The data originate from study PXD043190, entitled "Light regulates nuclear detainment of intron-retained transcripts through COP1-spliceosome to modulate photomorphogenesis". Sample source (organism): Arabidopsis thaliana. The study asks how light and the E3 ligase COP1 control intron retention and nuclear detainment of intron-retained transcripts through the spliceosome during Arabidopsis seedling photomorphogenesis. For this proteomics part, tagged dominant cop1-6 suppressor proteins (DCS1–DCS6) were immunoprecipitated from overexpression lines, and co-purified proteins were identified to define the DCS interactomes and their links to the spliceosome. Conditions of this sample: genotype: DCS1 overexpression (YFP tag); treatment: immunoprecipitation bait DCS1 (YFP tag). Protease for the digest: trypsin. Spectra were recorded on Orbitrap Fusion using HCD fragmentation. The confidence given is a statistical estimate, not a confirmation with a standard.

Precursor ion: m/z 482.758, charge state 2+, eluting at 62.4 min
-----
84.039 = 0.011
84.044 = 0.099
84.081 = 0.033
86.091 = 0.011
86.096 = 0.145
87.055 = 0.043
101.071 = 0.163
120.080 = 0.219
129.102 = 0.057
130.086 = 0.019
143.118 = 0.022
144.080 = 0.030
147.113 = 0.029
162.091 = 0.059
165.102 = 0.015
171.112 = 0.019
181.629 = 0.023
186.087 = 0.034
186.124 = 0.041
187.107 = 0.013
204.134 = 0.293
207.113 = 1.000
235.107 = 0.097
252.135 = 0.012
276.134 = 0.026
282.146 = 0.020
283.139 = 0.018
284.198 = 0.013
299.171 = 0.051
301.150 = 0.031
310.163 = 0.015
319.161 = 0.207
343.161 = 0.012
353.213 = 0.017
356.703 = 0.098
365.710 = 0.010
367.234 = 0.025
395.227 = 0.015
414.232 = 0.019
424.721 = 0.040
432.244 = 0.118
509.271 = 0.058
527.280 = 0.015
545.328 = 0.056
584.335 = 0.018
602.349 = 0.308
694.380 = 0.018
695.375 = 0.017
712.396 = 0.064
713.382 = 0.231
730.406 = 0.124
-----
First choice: SFQGLLDGK
Conf.: 0.99
Modifications: none
Molecular formula: C43H69N11O14
Calculated mass: 963.5025 Da
Bonds covered: 7 of 8
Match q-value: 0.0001
Termini: one end was not made by the enzyme
Peak assignments:
-----
84.039 = 0.011 <n/a>
84.044 = 0.099 <Imm-Q-NH3>
84.081 = 0.033 <Imm-K-NH3>
86.091 = 0.011 <n/a>
86.096 = 0.145 <Imm-L/I>
87.055 = 0.043 <n/a>
101.071 = 0.163 <Imm-Q>
120.080 = 0.219 <Imm-F>
129.102 = 0.057 <y1-H2O>
130.086 = 0.019 <y1-NH3>
143.118 = 0.022 <internal GL-CO>
144.080 = 0.030 <n/a>
147.113 = 0.029 <y1>
162.091 = 0.059 <n/a>
165.102 = 0.015 <n/a>
171.112 = 0.019 <internal GL>
181.629 = 0.023 <n/a>
186.087 = 0.034 <internal QG>
186.124 = 0.041 <y2-H2O>
187.107 = 0.013 <y2-NH3>
204.134 = 0.293 <y2>
207.113 = 1.000 <a2>
235.107 = 0.097 <b2>
252.135 = 0.012 <n/a>
276.134 = 0.026 <internal FQ>
282.146 = 0.020 <n/a>
283.139 = 0.018 <n/a>
284.198 = 0.013 <internal GLL>
299.171 = 0.051 <internal QGL>
301.150 = 0.031 <y3-H2O>
310.163 = 0.015 <n/a>
319.161 = 0.207 <y3>
343.161 = 0.012 <n/a>
353.213 = 0.017 <n/a>
356.703 = 0.098 <y7-H2O++>
365.710 = 0.010 <y7++>
367.234 = 0.025 <n/a>
395.227 = 0.015 <n/a>
414.232 = 0.019 <y4-H2O>
424.721 = 0.040 <n/a>
432.244 = 0.118 <y4>
509.271 = 0.058 <n/a>
527.280 = 0.015 <n/a>
545.328 = 0.056 <y5>
584.335 = 0.018 <y6-H2O>
602.349 = 0.308 <y6>
694.380 = 0.018 <n/a>
695.375 = 0.017 <n/a>
712.396 = 0.064 <y7-H2O>
713.382 = 0.231 <y7-NH3>
730.406 = 0.124 <y7>
-----